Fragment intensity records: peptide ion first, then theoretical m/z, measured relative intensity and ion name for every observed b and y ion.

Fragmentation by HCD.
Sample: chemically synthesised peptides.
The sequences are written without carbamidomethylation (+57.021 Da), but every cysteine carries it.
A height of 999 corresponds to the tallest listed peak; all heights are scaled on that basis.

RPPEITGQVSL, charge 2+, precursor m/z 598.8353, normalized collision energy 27
132.102 / 132 y1,
219.134 / 890 y2,
254.161 / 34 b2,
318.202 / 100 y3,
347.698 / 20 b6++,
376.208 / 25 b7++,
440.238 / 439 b8++,
446.261 / 10 y4,
480.257 / 54 b4,
489.772 / 618 b9++,
503.282 / 10 y5,
533.288 / 529 b10++,
593.341 / 172 b5,
604.330 / 19 y6,
694.388 / 166 b6,
717.414 / 7 y7,
751.410 / 78 b7,
879.468 / 999 b8,
943.509 / 8 y9,
978.537 / 929 b9,
1065.569 / 102 b10

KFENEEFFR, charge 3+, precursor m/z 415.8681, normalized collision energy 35
175.119 / 653 y1,
235.132 / 42 y3++,
276.171 / 130 b2,
322.187 / 853 y2,
405.213 / 144 b3,
469.256 / 999 y3,
519.256 / 82 b4,
598.298 / 236 y4,
648.299 / 100 b5,
727.341 / 11 y5,
777.341 / 14 b6

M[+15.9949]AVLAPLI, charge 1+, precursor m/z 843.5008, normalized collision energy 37
219.080 / 705 b2,
245.186 / 92 y2,
318.148 / 999 b3,
342.239 / 199 y3,
413.276 / 32 y4,
431.232 / 101 b4,
502.269 / 15 b5

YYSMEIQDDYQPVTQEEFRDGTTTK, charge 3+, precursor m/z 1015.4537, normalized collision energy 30
147.113 / 108 y1,
248.160 / 115 y2,
327.134 / 744 b2,
349.208 / 145 y3,
414.166 / 829 b3,
507.277 / 381 y5,
674.249 / 178 b5,
706.836 / 173 y12++,
778.405 / 135 y7,
804.897 / 999 y14++,
950.458 / 295 y16++,
1007.971 / 394 y17++,
1065.485 / 345 y18++,
1129.514 / 339 y19++,
1186.056 / 197 y20++,
1250.577 / 211 y21++,
1311.618 / 193 y11,
1412.665 / 497 y12,
1608.786 / 795 y14

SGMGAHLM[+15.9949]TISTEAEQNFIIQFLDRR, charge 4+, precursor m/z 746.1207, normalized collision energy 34
145.061 / 102 b2,
166.114 / 48 y2++,
175.119 / 287 y1,
276.101 / 55 b3,
331.220 / 387 y2,
401.173 / 56 b8++,
451.697 / 73 b9++,
530.817 / 62 y8++,
541.219 / 75 b6,
551.755 / 41 b11++,
654.303 / 110 b7,
661.372 / 177 y10++,
725.402 / 343 y11++,
789.923 / 278 y12++,
825.442 / 635 y13++,
889.963 / 291 y14++,
902.386 / 287 b9,
940.487 / 356 y15++,
946.474 / 51 y24+++,
965.481 / 46 y25+++,
984.003 / 999 y16++,
1164.586 / 78 y19++